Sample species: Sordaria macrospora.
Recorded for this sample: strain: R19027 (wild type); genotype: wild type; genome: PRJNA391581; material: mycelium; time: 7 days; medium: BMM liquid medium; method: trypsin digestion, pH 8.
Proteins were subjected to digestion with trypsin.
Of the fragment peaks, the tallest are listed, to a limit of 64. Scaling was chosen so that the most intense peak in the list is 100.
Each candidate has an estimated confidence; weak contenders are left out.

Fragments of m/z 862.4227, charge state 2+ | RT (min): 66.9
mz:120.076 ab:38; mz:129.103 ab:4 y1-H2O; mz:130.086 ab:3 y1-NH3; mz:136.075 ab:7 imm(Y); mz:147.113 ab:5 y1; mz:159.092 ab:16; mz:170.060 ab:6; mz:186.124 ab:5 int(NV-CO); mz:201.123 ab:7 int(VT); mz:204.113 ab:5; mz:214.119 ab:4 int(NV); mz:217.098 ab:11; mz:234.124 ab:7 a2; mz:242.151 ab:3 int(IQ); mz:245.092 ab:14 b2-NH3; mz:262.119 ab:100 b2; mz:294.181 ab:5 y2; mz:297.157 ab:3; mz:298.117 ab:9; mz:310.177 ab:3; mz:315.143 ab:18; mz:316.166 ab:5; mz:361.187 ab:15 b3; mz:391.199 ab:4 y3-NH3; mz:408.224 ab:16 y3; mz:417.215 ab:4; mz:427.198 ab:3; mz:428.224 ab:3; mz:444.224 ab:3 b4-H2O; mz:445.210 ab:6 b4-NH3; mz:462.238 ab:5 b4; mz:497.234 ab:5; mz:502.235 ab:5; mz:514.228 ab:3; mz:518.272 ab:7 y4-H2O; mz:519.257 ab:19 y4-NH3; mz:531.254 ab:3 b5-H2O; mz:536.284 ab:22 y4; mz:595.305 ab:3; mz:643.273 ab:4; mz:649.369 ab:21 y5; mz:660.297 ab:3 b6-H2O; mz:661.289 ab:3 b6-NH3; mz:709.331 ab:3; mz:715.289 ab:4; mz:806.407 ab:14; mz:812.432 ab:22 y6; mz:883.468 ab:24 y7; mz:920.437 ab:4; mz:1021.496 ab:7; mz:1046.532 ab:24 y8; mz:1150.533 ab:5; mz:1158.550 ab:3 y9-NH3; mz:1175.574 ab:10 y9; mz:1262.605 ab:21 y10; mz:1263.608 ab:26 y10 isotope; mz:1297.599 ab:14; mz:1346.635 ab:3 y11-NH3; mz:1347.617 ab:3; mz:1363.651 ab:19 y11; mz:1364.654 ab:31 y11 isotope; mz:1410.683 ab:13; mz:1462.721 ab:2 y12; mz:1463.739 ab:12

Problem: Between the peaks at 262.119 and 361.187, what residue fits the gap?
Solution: Peak-to-peak difference 99.068; matches valine (V), residue mass 99.068.

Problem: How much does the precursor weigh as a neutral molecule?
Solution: Taking the proton mass 1.00728 off the m/z and then multiplying by 2 gives 1722.831 Da.

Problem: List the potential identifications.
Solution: FNVTSEYAYIQNFK (99%)
Probably mixed in: WQIFETNPNGLDYK (2+), giving y2 310.177, b2 315.143, y5 595.305, y7 806.407, y9 1021.496, y10 1150.533, y11 1297.599, y12 1410.683